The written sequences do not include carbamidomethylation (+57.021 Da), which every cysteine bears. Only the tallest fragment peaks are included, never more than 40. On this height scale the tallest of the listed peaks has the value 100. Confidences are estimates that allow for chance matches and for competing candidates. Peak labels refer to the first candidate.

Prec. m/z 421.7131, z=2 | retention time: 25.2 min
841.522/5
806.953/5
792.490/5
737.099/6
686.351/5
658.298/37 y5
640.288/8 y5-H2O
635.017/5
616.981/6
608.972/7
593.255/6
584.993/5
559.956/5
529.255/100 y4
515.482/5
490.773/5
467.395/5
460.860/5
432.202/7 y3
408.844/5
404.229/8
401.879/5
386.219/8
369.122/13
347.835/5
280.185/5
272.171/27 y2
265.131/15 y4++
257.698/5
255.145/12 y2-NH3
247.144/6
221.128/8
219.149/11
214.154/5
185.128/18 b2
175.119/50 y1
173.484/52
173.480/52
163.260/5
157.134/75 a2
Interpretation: AIEPCPR, very high, 99%
Modifications: only the fixed ones
Monoisotopic mass: 841.4116 Da
Error: +0.0 ppm
Backbone bonds with an ion: 5 of 6
Species: Chlamydomonas reinhardtii
Neutral mass: 841.412 Da

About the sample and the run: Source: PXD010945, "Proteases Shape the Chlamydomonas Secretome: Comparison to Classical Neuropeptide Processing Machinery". Organism of origin: Chlamydomonas reinhardtii. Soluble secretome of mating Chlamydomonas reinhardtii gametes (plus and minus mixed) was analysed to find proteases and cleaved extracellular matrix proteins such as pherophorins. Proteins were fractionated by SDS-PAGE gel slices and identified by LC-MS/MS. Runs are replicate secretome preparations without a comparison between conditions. Sample conditions: material: soluble secretome of mating gametes; extract: SDS-PAGE gel slice, tryptic digest. Cleaved with trypsin. The instrument was Orbitrap Fusion, and the fragmentation method was HCD.